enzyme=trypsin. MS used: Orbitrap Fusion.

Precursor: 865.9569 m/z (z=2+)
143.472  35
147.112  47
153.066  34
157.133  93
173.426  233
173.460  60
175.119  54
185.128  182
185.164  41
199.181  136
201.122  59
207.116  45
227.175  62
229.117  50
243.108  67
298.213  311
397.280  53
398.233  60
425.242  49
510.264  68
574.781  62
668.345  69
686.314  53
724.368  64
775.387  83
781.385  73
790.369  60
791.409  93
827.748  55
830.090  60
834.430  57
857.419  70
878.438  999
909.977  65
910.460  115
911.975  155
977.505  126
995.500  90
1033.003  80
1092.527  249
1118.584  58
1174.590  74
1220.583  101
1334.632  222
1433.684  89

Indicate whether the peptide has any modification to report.
Yes, it carries formylation on S7.

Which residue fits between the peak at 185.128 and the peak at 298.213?
Taking the difference yields 113.085, in agreement with leucine or isoleucine (L/I), residue mass 113.084.

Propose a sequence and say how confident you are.
AIIVNQS(+27.99)VPGTTEAFR [90%]

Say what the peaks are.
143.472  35 ?
147.112  47 ?
153.066  34 ?
157.133  93 a2
173.426  233 ?
173.460  60 ?
175.119  54 y1
185.128  182 b2
185.164  41 ?
199.181  136 internal II-28
201.122  59 ?
207.116  45 ?
227.175  62 internal II
229.117  50 ?
243.108  67 internal NQ
298.213  311 b3
397.280  53 b4
398.233  60 ?
425.242  49 ?
510.264  68 ?
574.781  62 ?
668.345  69 ?
686.314  53 ?
724.368  64 y6
775.387  83 ?
781.385  73 y7
790.369  60 ?
791.409  93 ?
827.748  55 ?
830.090  60 ?
834.430  57 ?
857.419  70 ?
878.438  999 y8
909.977  65 ?
910.460  115 ?
911.975  155 ?
977.505  126 y9
995.500  90 ?
1033.003  80 ?
1092.527  249 y10
1118.584  58 ?
1174.590  74 ?
1220.583  101 y11
1334.632  222 y12
1433.684  89 ?